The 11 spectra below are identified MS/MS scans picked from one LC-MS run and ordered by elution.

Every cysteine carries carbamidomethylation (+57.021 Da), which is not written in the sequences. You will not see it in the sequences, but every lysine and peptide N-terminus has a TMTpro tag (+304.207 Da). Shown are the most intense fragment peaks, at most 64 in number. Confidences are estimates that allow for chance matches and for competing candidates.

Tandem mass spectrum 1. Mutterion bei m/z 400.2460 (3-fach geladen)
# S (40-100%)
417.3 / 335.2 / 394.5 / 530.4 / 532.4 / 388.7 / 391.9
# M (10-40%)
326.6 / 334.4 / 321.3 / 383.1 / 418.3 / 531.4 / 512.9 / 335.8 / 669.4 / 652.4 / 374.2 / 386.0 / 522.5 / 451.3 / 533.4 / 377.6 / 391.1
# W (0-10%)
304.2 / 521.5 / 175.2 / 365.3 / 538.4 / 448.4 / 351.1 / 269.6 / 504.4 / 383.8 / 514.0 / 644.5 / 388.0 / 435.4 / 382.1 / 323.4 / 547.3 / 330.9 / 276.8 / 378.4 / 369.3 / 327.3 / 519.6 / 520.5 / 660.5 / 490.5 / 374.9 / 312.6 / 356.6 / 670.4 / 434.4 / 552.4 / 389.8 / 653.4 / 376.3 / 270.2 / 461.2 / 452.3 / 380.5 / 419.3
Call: LNHLLER - 99%
Formula: C47[13C]7H92N14[15N]2O14
Fragment assignments:
417.3  y3
335.2  b3(2+)
394.5  precursor-H2O(3+)
530.4  y4
532.4  b2
334.4  y5(2+)
531.4  y4 isotope
512.9  b6(2+)
669.4  b3
652.4  b3-NH3
533.4  b2 isotope
304.2  y2
175.2  y1
448.4  b5(2+)
670.4  b3 isotope
653.4  b3-NH3 isotope

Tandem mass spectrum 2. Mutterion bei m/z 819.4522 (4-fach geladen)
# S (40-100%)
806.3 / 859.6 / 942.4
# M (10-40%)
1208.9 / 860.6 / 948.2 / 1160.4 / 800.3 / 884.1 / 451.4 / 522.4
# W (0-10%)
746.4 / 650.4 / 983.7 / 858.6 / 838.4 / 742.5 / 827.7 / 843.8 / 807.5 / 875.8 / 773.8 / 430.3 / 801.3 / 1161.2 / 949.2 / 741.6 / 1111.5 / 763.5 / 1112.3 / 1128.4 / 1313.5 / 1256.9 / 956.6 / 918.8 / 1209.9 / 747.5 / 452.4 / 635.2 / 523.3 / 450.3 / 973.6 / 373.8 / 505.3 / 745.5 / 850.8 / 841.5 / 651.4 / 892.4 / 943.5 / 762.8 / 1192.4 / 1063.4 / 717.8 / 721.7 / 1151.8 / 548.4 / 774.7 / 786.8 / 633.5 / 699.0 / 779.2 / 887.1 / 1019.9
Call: AELQLPPPPPPGHYGAWAAQELQAK - 99%
Formula: C140[13C]14H234N34[15N]4O40
Fragment assignments:
806.3  y20(3+)
859.6  b5
1208.9  y20(2+)
860.6  b5 isotope
1160.4  y19(2+)
800.3  y20-H2O(3+)
451.4  y1
522.4  y2
746.4  b4
650.4  y3
1111.5  y18(2+)
763.5  y4
956.6  b6
747.5  b4 isotope
452.4  y1 isotope
523.3  y2 isotope
505.3  b2
651.4  y3 isotope

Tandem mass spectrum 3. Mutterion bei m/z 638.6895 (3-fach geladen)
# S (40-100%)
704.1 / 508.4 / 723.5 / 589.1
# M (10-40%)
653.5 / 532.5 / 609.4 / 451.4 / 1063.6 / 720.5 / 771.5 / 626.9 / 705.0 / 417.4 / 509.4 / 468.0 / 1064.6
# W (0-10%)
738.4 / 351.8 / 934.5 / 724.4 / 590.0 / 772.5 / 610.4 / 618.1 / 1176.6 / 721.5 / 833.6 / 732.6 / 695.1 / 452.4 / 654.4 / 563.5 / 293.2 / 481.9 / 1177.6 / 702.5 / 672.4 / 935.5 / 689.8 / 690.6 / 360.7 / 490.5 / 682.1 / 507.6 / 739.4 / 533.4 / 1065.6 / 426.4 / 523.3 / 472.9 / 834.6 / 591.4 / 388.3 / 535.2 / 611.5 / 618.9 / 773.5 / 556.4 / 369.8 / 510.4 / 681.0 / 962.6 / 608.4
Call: YGFVYELETGK - 99%
Formula: C78[13C]14H138N14[15N]4O25
Fragment assignments:
704.1  b9(2+)
508.4  y2
723.5  b10-H2O(2+)
589.1  b7(2+)
653.5  b8(2+)
532.5  b6(2+)
609.4  y3
451.4  y1
1063.6  b6
720.5  y4-H2O
771.5  b4
417.4  y5-H2O(2+)
509.4  y2 isotope
468.0  b5(2+)
1064.6  b6 isotope
738.4  y4
934.5  b5
772.5  b4 isotope
610.4  y3 isotope
1176.6  b7
833.6  y5-H2O
732.6  b10(2+)
452.4  y1 isotope
1177.6  b7 isotope
672.4  b3
935.5  b5 isotope
739.4  y4 isotope
426.4  y5(2+)
523.3  b6-H2O(2+)
834.6  y5-H2O isotope

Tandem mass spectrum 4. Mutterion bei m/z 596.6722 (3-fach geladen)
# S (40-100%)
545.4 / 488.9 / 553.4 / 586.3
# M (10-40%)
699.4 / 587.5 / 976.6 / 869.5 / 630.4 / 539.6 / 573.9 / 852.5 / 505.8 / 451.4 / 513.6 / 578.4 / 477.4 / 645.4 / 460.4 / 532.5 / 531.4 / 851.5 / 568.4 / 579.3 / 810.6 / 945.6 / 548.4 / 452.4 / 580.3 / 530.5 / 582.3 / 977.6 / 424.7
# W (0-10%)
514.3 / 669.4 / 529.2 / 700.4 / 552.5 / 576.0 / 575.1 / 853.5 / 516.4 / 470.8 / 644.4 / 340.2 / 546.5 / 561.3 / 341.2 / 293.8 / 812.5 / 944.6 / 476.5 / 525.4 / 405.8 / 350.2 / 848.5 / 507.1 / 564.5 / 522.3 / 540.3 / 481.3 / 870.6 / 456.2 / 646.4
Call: LGMLEAGILPQEGR - 90%
Formula: C72[13C]7H135N19[15N]2O23S
Fragment assignments:
545.4  b8(2+)
488.9  b7(2+)
586.3  y5
699.4  y6
976.6  b7
869.5  y8
852.5  y8-NH3
578.4  a3
851.5  y8-H2O
977.6  b7 isotope
700.4  y6 isotope
853.5  y8-NH3 isotope
470.8  y9(2+)
293.8  y5(2+)
812.5  y7
350.2  y6(2+)
848.5  b5
870.6  y8 isotope

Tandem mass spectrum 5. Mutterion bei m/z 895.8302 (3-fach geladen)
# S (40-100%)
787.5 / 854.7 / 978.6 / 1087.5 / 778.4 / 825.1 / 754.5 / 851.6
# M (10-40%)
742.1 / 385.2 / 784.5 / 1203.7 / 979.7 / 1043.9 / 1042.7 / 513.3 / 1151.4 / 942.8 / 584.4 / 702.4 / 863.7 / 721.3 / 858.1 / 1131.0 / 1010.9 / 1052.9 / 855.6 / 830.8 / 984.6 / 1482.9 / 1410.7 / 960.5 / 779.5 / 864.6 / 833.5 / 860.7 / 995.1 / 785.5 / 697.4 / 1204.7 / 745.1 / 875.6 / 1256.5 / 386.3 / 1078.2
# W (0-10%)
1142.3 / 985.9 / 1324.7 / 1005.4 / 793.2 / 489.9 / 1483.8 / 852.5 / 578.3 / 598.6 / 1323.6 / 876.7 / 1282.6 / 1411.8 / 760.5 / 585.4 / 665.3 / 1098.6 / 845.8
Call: SADSLLSPQPSSNLSLSLAQPLR - 99%
Formula: C110[13C]7H198N30[15N]2O39
Fragment assignments:
854.7  y16(2+)
978.6  b7
1087.5  b19(2+)
778.4  b5
851.6  b14(2+)
742.1  y14(2+)
385.2  y3
784.5  y7
1203.7  b9
979.7  b7 isotope
1042.7  b18-H2O(2+)
513.3  y4
1151.4  b20(2+)
942.8  b16-H2O(2+)
584.4  y5
984.6  y9
1482.9  y14
960.5  b7-H2O
779.5  b5 isotope
995.1  b17(2+)
785.5  y7 isotope
697.4  y6
1204.7  b9 isotope
1256.5  b22(2+)
386.3  y3 isotope
1078.2  b19-H2O(2+)
1142.3  b20-H2O(2+)
1483.8  y14 isotope
578.3  b3
760.5  b5-H2O
585.4  y5 isotope
665.3  b4
845.8  y16-H2O(2+)

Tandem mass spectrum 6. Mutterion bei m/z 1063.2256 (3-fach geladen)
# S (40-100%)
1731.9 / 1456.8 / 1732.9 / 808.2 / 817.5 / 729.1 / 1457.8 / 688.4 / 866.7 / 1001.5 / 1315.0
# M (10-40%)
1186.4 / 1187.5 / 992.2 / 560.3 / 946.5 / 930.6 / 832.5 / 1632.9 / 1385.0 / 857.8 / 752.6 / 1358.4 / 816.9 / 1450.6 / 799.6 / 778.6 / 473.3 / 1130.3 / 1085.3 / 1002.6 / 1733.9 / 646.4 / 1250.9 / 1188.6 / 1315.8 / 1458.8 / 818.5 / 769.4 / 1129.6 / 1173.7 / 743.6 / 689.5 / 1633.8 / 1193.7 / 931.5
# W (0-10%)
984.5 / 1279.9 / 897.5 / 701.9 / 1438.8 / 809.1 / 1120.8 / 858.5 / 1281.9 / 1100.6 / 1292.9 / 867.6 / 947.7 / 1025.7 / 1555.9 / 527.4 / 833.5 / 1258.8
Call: LDLWNLNNDTEVPTASVAIEGASALNR - 99%
Formula: C132[13C]7H224N36[15N]2O47
Fragment assignments:
1731.9  b12
1456.8  y15
1732.9  b12 isotope
817.5  y8
729.1  y15(2+)
1457.8  y15 isotope
688.4  y7
866.7  b12(2+)
1001.5  y10
1315.0  b22(2+)
1186.4  b19(2+)
992.2  b15-H2O(2+)
560.3  y5
946.5  b5
930.6  y9
832.5  b4
1632.9  b11
752.6  b10(2+)
1358.4  b23(2+)
1450.6  b25(2+)
778.6  y16(2+)
473.3  y4
1085.3  b17-H2O(2+)
1002.6  y10 isotope
646.4  b3
1250.9  b20(2+)
818.5  y8 isotope
769.4  y16-H2O(2+)
1129.6  b18(2+)
1173.7  b7
689.5  y7 isotope
1633.8  b11 isotope
931.5  y9 isotope
984.5  y10-NH3
701.9  b9(2+)
1438.8  y15-H2O
1120.8  b18-H2O(2+)
1100.6  y11
947.7  b5 isotope
1555.9  y16
833.5  b4 isotope
1258.8  y13

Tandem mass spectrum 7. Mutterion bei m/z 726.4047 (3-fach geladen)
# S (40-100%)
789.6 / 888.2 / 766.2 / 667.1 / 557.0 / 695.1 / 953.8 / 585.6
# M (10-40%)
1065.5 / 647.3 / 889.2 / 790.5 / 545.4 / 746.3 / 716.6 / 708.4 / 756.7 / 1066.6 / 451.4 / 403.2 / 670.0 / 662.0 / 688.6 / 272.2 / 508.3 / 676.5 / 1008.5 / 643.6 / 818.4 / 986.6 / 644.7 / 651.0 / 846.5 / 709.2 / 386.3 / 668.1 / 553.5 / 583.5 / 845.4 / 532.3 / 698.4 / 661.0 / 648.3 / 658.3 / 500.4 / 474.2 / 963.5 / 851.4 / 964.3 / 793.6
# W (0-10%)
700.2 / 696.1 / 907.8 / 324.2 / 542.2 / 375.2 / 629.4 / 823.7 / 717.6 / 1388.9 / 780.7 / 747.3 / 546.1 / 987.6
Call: AQATIPLLGYVVDEMPR - 99%
Formula: C92[13C]7H162N22[15N]2O28S
Fragment assignments:
789.6  b5
888.2  b14(2+)
766.2  b12(2+)
667.1  b10(2+)
557.0  b8(2+)
695.1  y12(2+)
953.8  b15(2+)
585.6  b9(2+)
1065.5  y9
647.3  y5
790.5  b5 isotope
746.3  y6
716.6  b11(2+)
1066.6  y9 isotope
403.2  y3
272.2  y2
676.5  b4
1008.5  y8
845.4  y7
532.3  y4
648.3  y5 isotope
324.2  y5(2+)
823.7  b13(2+)
1388.9  y12
747.3  y6 isotope

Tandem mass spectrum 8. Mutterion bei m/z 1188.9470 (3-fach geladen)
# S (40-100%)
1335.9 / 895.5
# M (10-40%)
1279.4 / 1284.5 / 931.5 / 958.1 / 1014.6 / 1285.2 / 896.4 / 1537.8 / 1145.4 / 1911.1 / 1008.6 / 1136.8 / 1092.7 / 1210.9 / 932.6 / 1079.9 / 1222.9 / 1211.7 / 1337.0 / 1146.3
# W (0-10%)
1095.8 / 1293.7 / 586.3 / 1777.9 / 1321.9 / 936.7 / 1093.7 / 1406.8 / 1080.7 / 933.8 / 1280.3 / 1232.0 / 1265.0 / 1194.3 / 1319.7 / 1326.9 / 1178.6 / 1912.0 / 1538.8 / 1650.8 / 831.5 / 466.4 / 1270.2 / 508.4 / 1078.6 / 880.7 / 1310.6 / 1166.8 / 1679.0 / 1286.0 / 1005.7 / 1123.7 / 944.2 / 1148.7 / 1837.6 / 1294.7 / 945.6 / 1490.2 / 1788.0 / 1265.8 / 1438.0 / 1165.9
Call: LSNVINSATDTEEVHIMLDGLLPPDTYFR - 99%
Formula: C152[13C]7H251N37[15N]2O51S
Fragment assignments:
1335.9  b22(2+)
895.5  y7
1279.4  b21(2+)
958.1  b15(2+)
1014.6  b16(2+) or b7-H2O
896.4  y7 isotope
1537.8  y13
1008.6  y8
1136.8  b18(2+)
1079.9  b17(2+)
1222.9  b20(2+)
1293.7  y11
586.3  y4
1777.9  b14
1406.8  y12
1194.3  b19(2+)
1319.7  b10
1326.9  b22-H2O(2+)
1178.6  y10
1538.8  y13 isotope
1650.8  y14
831.5  b5
1270.2  b21-H2O(2+)
880.7  b14-H2O(2+)
1310.6  y23(2+)
1005.7  b16-H2O(2+)
1123.7  y19(2+)
1294.7  y11 isotope
945.6  b6
1490.2  b25(2+)
1788.0  y15

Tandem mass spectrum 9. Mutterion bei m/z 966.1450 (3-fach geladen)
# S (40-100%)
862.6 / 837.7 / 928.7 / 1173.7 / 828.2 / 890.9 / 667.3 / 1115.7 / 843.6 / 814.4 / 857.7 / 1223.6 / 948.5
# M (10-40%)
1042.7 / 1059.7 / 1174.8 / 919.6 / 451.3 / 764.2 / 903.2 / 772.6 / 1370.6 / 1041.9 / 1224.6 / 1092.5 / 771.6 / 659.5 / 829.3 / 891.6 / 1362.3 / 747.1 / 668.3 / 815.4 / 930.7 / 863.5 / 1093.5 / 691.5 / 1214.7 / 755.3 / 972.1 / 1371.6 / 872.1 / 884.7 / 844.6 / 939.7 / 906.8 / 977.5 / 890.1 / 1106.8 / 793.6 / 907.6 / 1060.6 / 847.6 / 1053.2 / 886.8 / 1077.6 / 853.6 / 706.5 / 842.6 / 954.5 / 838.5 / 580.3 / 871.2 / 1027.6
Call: QLLLASENPQQFMDYFSEEFR - 99%
Formula: C125[13C]7H195N29[15N]2O40S
Fragment assignments:
862.6  y13(2+)
837.7  b12(2+)
1173.7  b8
667.3  y5
1115.7  b16(2+)
843.6  b5
814.4  y6
1223.6  b18(2+) or y9
1059.7  b7
1174.8  b8 isotope
919.6  y14(2+)
451.3  y3
764.2  b11(2+)
903.2  b13(2+)
772.6  b4
1370.6  y10
1092.5  y8
659.5  b3
668.3  y5 isotope
815.4  y6 isotope
930.7  b6
1093.5  y8 isotope
1214.7  b18-H2O(2+)
1371.6  y10 isotope
844.6  b5 isotope
977.5  y7
1106.8  b16-H2O(2+)
1060.6  b7 isotope
580.3  y4
1027.6  y16(2+)

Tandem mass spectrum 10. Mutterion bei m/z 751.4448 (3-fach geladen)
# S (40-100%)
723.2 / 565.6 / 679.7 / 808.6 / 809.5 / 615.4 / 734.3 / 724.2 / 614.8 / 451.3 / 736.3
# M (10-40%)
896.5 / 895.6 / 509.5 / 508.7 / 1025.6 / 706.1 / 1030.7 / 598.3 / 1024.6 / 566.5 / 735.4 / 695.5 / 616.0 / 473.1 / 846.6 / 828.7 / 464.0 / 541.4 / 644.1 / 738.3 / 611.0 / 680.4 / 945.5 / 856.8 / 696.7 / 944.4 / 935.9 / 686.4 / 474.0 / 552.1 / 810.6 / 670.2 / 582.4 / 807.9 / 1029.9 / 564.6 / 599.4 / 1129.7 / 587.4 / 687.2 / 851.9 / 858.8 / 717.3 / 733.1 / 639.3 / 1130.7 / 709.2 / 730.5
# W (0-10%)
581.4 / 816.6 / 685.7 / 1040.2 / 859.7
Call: LGEELVAIVESPLGPVGLR - 90%
Formula: C96[13C]7H175N23[15N]2O30
Fragment assignments:
723.2  b11(2+)
565.6  b8(2+)
679.7  b10(2+)
808.6  y8
614.8  b9(2+)
895.6  y9
598.3  y6
1024.6  y10
846.6  b5
541.4  y5
945.5  b6
856.8  b14(2+)
1129.7  b8
1130.7  b8 isotope

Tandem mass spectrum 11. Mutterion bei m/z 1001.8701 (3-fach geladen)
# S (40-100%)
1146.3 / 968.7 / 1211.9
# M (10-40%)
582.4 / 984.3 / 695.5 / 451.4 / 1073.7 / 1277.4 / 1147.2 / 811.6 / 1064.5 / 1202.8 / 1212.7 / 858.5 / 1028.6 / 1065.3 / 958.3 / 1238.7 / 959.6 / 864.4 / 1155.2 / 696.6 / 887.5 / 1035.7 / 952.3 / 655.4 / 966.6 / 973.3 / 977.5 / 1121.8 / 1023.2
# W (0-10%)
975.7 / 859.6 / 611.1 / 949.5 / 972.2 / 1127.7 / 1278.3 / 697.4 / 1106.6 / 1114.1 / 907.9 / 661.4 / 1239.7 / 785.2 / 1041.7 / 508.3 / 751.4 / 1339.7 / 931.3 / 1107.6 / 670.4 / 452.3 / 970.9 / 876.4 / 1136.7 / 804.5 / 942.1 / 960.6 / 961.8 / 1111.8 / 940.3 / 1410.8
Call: SM(+15.99)VILTSSVTAGTAEEFTYIMK - 99%
Formula: C121[13C]14H221N25[15N]4O42S2
Fragment assignments:
1146.3  b19-H2O(2+)
1211.9  b20(2+)
582.4  y2
695.5  y3
451.4  y1
1073.7  b18(2+)
1277.4  b21(2+)
811.6  b14-H2O(2+)
1064.5  b18-H2O(2+)
1202.8  b20-H2O(2+)
858.5  y4
1238.7  b9
959.6  y5
1155.2  b19(2+)
696.6  y3 isotope
1023.2  b17(2+)
859.6  y4 isotope
949.5  b16(2+)
1106.6  y6
1239.7  b9 isotope
785.2  b13(2+)
751.4  b4
1339.7  b10
452.3  y1 isotope
960.6  y5 isotope
1111.8  a8
940.3  b16-H2O(2+)
1410.8  b11

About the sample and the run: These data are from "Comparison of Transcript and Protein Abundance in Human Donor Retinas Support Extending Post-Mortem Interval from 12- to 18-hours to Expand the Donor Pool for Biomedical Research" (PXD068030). In terms of species, the sample is from Homo sapiens. The study tested whether extending the post-mortem interval from 12 to 18 hours changes transcript and protein abundance in human donor retinas. Paired eyes from 7 donors were used: the right eye retina was preserved at 12 hours and the left eye at 18 hours. Proteins were measured by TMTpro 16-plex quantitative proteomics, with all samples in one multiplex split into high-pH fractions. Experimental condition: material: retina (macular punch inferior to fovea); mixed in multiplex: post-mortem interval 12 h and 18 h, 7 donors; fraction: high pH fraction 29% acetonitrile. Protease for the digest: trypsin. The instrument in this experiment was Orbitrap Eclipse; ions were fragmented by CID. MS2 resolution: low (0.5 m/z tolerance).